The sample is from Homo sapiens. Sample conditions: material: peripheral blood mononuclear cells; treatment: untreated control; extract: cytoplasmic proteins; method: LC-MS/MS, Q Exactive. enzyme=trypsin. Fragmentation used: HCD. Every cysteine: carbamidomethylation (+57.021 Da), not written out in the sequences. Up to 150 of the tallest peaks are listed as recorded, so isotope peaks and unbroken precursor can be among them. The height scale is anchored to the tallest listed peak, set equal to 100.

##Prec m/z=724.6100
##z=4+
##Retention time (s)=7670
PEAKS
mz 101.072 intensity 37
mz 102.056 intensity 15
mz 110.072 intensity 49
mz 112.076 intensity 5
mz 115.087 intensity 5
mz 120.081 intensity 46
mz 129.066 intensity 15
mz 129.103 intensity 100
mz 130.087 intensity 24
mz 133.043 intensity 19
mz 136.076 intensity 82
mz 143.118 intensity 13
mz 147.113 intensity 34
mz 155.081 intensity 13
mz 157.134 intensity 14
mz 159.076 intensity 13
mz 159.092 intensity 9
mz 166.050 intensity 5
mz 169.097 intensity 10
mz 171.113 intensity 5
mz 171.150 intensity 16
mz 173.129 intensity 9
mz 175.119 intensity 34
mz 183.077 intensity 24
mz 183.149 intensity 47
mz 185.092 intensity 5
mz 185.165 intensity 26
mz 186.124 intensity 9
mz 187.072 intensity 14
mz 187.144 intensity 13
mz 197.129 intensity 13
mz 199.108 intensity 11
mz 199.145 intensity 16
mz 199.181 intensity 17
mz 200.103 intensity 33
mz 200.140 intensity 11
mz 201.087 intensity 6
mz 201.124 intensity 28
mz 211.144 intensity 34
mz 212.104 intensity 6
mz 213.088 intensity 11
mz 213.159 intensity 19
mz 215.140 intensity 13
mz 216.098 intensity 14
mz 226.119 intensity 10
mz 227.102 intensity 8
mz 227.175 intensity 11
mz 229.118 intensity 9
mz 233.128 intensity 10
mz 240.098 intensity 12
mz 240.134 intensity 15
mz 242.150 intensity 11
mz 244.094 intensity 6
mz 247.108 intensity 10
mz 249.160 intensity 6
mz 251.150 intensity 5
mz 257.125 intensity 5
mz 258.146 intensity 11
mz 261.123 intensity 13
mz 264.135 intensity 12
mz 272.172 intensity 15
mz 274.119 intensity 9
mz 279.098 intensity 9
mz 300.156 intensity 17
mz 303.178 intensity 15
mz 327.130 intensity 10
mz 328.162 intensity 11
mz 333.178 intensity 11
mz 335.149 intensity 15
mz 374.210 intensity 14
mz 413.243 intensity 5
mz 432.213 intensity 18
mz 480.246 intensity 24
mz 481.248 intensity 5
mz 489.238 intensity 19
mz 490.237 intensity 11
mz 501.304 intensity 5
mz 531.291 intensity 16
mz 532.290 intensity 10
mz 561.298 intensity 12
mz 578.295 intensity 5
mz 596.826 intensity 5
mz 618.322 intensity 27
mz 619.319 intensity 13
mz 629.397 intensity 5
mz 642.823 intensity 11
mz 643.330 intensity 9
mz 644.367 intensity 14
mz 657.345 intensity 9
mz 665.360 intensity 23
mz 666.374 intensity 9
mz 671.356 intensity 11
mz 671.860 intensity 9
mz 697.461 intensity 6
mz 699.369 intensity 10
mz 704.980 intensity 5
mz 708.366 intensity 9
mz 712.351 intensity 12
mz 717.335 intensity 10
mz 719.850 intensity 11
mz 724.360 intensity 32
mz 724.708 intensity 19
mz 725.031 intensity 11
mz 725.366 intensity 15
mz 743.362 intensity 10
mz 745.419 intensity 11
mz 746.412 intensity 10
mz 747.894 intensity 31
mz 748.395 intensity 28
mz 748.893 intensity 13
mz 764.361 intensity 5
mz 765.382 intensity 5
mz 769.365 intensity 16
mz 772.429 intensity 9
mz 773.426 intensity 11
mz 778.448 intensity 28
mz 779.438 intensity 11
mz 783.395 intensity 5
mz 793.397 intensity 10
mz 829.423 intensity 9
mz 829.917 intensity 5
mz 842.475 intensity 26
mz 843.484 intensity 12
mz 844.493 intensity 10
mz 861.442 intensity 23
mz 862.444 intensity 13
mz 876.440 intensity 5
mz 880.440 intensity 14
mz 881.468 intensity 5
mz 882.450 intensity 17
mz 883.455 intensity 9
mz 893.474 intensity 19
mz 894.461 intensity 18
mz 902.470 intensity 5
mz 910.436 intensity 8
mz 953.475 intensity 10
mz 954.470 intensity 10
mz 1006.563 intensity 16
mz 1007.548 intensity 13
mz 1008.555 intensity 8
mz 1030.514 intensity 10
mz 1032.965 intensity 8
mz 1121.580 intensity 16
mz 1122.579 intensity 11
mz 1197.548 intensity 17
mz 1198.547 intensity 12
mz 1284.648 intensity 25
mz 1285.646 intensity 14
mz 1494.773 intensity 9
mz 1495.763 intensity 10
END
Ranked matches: {"AQQIHSQTSQQ[+0.9840]YPLYDLDLGKFGEK": "45%", "AQQIHSQTSQ[+0.9840]QYPLYDLDLGKFGEK": "40%", "AQQIHSQTSQQYPLYDLDLGKFGEK selected as M+1": "10%"}
Protein: Desmoplakin (DSP, P15924) | Location: 835-859
Annotated peaks, assuming the first: imm(Q) 101.072; imm(E) 102.056; imm(H) 110.072; imm(F) 120.081; y1-H2O 129.103; y1-NH3 130.087; imm(Y) 136.076; y1 147.113; b2-NH3 183.077; b2 200.103; y2-H2O 258.146; b3 328.162; y3 333.178; int YPL 374.210; y4 480.246; y4 isotope 481.248; int PLYD 489.238; int PLYD isotope 490.237; y10^2 561.298; y11^2 642.823; y11^2 isotope 643.330; y6 665.360; y12^2 699.369; y13^2 747.894; y13^2 isotope 748.395; y13^2 2nd isotope 748.893; y7 778.448; b7 793.397; y14^2 829.423; y14^2 isotope 829.917; b8-H2O 876.440; y8 893.474; y9 1006.563; y10 1121.580; y10 isotope 1122.579; y11 1284.648; y11 isotope 1285.646; y13 1494.773